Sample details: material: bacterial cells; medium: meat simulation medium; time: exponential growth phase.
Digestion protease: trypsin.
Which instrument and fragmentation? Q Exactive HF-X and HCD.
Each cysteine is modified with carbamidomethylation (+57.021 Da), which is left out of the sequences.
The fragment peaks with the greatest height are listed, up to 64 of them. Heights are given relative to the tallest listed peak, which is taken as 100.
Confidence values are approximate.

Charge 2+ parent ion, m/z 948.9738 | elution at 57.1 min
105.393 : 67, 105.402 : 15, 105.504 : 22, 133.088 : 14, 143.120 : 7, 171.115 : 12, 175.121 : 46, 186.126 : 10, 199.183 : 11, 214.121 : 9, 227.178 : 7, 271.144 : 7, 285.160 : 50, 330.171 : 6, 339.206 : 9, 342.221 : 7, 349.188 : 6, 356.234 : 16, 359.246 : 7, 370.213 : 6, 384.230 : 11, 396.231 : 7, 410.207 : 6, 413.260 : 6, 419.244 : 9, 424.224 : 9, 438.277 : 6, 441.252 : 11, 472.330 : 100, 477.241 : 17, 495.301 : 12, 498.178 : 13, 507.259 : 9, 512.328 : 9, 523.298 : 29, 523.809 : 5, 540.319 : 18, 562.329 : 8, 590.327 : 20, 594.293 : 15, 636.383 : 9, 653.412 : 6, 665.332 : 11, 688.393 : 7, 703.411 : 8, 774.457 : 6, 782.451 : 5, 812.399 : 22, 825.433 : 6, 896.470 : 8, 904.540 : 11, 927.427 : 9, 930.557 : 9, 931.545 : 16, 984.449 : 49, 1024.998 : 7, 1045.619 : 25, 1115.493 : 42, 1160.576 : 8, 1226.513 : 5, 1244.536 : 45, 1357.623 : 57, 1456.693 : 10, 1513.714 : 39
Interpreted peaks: y1 +R 175.121, y3 +SS 349.188, y5 +GT 507.259, y6 +S 594.293, y7 +A 665.332, y8 +F 812.399, y9 +D 927.427, y10 +G 984.449, y11 +M 1115.493, y12 +E 1244.536, y13 +L 1357.623, y14 +V 1456.693, y15 +G 1513.714, b2 +GL 171.115, b3 +N 285.160, b4 +V 384.230, b5 +G 441.252, b6 +V 540.319, b7 +L 653.412, b8 +E 782.451, b5-NH3 424.224, b6-NH3 523.298, b7-NH3 636.383, b9-NH3 896.470, a2 143.120, a4 356.234, a6 512.328, int NV-CO 186.126, int NV 214.121, int NVG 271.144, int NVGV 370.213
Proposed peptide: GLNVGVLEMGDFASGTSSR (firm, 99%)
PTMs: none | Share of listed intensity explained: 55% | Neutral mass: 1895.933 Da | Residues whose order the peaks leave open: G1-L2, G15-T16